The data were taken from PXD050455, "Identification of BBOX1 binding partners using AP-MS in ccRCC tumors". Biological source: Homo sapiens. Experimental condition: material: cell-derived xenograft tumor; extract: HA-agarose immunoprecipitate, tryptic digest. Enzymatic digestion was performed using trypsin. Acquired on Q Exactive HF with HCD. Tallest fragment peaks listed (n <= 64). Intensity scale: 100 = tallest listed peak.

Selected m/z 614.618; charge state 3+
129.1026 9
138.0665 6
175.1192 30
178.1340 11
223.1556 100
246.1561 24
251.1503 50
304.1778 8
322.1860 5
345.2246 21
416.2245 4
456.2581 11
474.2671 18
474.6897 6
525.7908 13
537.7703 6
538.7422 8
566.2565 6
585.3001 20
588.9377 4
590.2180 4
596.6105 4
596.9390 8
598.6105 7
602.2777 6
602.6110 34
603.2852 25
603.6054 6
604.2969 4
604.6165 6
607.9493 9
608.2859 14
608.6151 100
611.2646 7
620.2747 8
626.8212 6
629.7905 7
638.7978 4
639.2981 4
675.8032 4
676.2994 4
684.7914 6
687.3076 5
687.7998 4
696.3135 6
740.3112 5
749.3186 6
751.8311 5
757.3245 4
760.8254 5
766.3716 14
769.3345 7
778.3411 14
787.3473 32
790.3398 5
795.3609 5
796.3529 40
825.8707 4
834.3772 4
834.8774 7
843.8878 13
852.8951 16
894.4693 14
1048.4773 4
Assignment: HIAEDSDRKYEEVAR + an aluminium ion in place of three protons (+23.958 Da) (site open) (prob. 90%)
Protein: Tropomyosin beta chain (TPM2, P07951)
Position in protein: 153-167
Observed mass: 1840.832 Da
Identified fragments:
  175.1192 y1
  223.1556 a2
  246.1561 y2
  251.1503 b2
  304.1778 b3-H2O
  322.1860 b3
  345.2246 y3
  456.2581 y4-H2O
  474.2671 y4
  474.6897 b8^2
  525.7908 y8^2
  538.7422 b9^2
  566.2565 b5
  585.3001 y5-H2O
  608.6151 precursor-H2O^3
  611.2646 b10-H2O^2
  620.2747 b10^2
  629.7905 y10-H2O^2
  638.7978 y10^2
  639.2981 y10^2+i
  684.7914 b11^2
  687.3076 y11-H2O^2
  687.7998 y11-NH3^2
  696.3135 y11^2
  740.3112 b12-H2O^2
  749.3186 b12^2
  751.8311 y12-H2O^2
  760.8254 y12^2
  766.3716 y6
  787.3473 y13-H2O^2
  790.3398 b13-NH3^2
  796.3529 y13^2
  834.3772 b14^2
  834.8774 b14^2+i
  843.8878 y14-H2O^2
  852.8951 y14^2
  894.4693 y7